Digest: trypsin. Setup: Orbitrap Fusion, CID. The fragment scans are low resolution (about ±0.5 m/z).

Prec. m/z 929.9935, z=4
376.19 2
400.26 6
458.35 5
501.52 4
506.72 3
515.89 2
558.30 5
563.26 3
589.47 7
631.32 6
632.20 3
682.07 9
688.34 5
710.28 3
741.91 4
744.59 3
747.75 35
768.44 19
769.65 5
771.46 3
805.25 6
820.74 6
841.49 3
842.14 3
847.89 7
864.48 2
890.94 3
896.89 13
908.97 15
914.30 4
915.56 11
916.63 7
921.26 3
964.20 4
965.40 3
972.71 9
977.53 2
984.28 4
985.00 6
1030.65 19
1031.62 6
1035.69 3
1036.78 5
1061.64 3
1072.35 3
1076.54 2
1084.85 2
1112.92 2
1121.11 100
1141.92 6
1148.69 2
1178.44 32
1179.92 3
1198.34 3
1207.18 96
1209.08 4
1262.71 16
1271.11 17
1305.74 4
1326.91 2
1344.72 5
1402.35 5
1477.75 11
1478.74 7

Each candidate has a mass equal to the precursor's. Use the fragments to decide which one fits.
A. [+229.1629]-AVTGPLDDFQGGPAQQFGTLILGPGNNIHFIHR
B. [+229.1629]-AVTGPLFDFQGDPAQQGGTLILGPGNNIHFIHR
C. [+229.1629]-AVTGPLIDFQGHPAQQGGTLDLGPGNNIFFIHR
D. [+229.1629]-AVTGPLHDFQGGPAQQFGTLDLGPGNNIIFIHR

Final answer: B, [+229.1629]-AVTGPLFDFQGDPAQQGGTLILGPGNNIHFIHR. Compare the matched b and y ions: 8 for A, 22 for B, 6 for C and 6 for D.

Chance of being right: 0.99
Peaks accounted for:
  631.32 y11^2
  908.97 y17^2
  972.71 y18^2
  1036.78 y19^2
  747.75 y21^3
  1178.44 y22^2
  1271.11 y24^2
  896.89 y25^3
  400.26 b2
  558.30 b4
  768.44 b6
  915.56 b7
  1030.65 b8
  1305.74 b10
  682.07 b11^2
  1477.75 b12
  916.63 b7 13C
  1031.62 b8 13C
  1478.74 b12 13C